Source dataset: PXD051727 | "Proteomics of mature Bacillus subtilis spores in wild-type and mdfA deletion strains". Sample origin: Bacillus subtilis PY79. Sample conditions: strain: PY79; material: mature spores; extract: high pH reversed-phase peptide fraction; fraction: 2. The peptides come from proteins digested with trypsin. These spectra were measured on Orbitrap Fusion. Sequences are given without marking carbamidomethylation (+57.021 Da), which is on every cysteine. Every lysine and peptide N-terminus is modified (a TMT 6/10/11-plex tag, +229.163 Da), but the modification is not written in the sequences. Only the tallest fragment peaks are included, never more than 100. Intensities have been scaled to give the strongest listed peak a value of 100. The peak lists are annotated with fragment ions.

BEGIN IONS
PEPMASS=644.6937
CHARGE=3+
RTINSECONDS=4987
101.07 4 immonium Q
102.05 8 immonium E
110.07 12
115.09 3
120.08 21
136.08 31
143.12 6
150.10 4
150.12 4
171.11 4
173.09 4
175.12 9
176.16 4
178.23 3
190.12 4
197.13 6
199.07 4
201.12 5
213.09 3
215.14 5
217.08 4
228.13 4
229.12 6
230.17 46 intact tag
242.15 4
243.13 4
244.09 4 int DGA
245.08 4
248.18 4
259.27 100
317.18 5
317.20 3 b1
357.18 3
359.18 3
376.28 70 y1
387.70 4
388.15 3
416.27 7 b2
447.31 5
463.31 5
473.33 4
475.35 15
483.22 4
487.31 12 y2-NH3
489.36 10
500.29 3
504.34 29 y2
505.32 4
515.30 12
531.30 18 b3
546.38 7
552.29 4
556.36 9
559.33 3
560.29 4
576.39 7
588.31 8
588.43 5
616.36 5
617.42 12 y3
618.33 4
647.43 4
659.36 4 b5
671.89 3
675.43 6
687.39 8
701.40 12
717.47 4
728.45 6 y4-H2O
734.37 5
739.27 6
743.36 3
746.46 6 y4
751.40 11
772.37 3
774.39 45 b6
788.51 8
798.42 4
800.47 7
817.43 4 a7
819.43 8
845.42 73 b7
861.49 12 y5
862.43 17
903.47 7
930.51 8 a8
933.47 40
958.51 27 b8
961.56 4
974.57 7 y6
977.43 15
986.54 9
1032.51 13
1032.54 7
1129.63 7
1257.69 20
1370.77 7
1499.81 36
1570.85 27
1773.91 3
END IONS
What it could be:
  SVDGAN[Deamidated]AILDELQK (prob. 99%)
Elemental formula: C78[13C]8H144N18[15N]2O29 | Source protein: Putative ABC transporter substrate-binding lipoprotein YhfQ (yhfQ, C0SP94)